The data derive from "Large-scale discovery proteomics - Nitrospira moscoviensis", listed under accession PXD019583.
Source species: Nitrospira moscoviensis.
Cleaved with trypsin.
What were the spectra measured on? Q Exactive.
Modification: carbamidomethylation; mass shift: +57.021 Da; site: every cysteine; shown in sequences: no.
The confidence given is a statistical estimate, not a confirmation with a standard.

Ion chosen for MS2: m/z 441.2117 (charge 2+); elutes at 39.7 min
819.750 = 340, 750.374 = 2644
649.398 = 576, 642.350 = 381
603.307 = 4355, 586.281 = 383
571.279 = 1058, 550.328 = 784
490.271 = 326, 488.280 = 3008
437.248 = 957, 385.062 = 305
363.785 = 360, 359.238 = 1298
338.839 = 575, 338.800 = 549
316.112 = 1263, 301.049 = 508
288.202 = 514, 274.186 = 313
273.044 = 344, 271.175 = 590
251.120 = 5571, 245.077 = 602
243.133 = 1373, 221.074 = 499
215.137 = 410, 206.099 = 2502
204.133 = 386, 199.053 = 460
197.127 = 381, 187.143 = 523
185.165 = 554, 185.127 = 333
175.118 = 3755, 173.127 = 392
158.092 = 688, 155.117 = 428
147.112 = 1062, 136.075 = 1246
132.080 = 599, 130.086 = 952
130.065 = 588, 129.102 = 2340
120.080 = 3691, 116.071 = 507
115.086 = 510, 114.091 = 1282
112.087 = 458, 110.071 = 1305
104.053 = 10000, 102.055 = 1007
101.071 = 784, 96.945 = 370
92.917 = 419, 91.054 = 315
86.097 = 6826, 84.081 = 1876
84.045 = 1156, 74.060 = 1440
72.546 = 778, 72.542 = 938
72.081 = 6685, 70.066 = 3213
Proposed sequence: MFDEALR
Chance of being right: 0.99
Close rivals: none close
Modified residues: none
Elemental formula: C38H60N10O12S
Bonds covered: 6 of 6
Protein: Putative Heat shock protein Hsp20 (NITMOv2_0607, A0A0K2G7W0)
Position in protein: 24-30
Organism: Nitrospira moscoviensis
Stretches of unproven order: none
Peaks accounted for:
m/z 104.053: M immonium
m/z 86.097: L/I immonium
m/z 251.120: a(2)
m/z 603.307: y(5)
m/z 175.118: y(1)
m/z 120.080: F immonium
m/z 488.280: y(4)
m/z 750.374: y(6)
m/z 359.238: y(3)
m/z 316.112: int. DEA
m/z 84.045: E-H2O immonium
m/z 102.055: E immonium
m/z 158.092: y(1)-NH3
m/z 245.077: int. DE
m/z 271.175: y(2)-NH3
m/z 288.202: y(2)
m/z 112.087: R-NH3 immonium
m/z 586.281: y(5)-NH3
m/z 185.127: int. AL